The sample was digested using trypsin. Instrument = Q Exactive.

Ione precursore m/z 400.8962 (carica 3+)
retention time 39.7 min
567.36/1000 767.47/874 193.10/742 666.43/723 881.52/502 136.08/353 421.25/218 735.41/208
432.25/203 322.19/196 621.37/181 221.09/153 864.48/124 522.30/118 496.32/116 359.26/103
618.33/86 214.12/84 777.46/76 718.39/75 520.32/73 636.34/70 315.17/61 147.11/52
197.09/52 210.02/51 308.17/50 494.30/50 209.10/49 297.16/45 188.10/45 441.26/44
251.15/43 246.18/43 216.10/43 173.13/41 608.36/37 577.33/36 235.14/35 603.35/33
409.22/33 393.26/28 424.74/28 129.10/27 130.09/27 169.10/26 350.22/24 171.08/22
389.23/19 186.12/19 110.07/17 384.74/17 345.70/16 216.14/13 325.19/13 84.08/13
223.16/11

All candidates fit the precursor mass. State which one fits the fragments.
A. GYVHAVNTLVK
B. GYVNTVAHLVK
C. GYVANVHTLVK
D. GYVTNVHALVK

B (GYVNTVAHLVK). Compare the matched b and y ions: 6 for A, 10 for B, 6 for C and 8 for D.

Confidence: 99%
Assignments: y5 = 567.36, y7 = 767.47, a2 = 193.10, y6 = 666.43, y8 = 881.52, imm(Y) = 136.08, int VAHL = 421.25, y8-H2O 2+ = 432.25, int AHL = 322.19, b2 = 221.09, y8-NH3 = 864.48, y4 = 496.32, y3 = 359.26, int VN = 214.12, int VNT = 315.17, y1 = 147.11, int VAH = 308.17, int AH = 209.10, int VNT-H2O = 297.16, int NT-CO = 188.10, y8 2+ = 441.26, int HL = 251.15, y2 = 246.18, int NT = 216.10, int TVAH = 409.22, y1-H2O = 129.10, y1-NH3 = 130.09, int HLV = 350.22, int VN-CO = 186.12, imm(H) = 110.07, imm(K-NH3) = 84.08, int HL-CO = 223.16